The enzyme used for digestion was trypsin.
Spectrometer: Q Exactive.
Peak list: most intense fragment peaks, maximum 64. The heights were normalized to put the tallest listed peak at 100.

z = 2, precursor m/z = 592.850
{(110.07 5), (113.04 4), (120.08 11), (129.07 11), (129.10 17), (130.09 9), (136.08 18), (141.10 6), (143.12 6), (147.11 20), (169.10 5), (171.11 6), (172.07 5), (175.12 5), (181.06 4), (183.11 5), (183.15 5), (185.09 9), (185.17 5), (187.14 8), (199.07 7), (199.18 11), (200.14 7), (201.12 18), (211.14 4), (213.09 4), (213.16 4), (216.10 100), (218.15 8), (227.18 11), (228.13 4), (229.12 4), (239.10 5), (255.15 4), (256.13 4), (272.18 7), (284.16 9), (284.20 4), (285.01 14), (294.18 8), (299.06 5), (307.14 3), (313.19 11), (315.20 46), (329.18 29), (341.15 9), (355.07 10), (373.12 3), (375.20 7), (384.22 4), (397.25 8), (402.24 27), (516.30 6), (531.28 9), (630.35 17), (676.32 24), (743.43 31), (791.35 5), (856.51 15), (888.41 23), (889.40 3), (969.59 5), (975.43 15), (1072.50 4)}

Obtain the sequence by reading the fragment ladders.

The 2+ precursor at m/z 592.850 corresponds to a neutral mass of 1183.685 Da.

y series, read from the C-terminus, starting from water plus a proton (19.018):
y1 147.11: +128.09 = K
y2 218.15: +71.04 = A
y3 315.20: +97.05 = P
y4 402.24: +87.04 = S
y5 531.28: +129.04 = E
y6 630.35: +99.07 = V
y7 743.43: +113.08 = L/I
y8 856.51: +113.08 = L/I
The whole peptide (MH+) lies 328.18 above the last y ion, matching an open gap

We read the b series from the N-terminus, starting from a proton (1.007):
b2 216.10: +215.09 = a gap, perhaps N + T, or Q + S
b3 329.18: +113.08 = L/I

These steps get as far as {215.09}LLLVESPAK, leaving the gaps open. Mass does not tell L from I, so L stands for either.

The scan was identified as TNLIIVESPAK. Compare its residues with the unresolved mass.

TN accounts for the 215.09 gap (calc. 215.091).
The whole peptide comes to 1183.681 Da, against 1183.685 measured.

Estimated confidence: 0.99
Peak assignments: y1 147.11; y2 218.15; y3 315.20; y4 402.24; y5 531.28; y6 630.35; y7 743.43; y8 856.51; b2 216.10; b3 329.18; y1-H2O 129.10; y1-NH3 130.09; y2-H2O 200.14; y2-NH3 201.12; y4-H2O 384.22; b2-NH3 199.07; int(PA-CO) 141.10; int(PA) 169.10; int(SP) 185.09; int(IV-CO) 185.17; int(LI-CO) 199.18; int(IV) 213.16; int(LI) 227.18; int(NL) 228.13; int(VE) 229.12; int(SPA) 256.13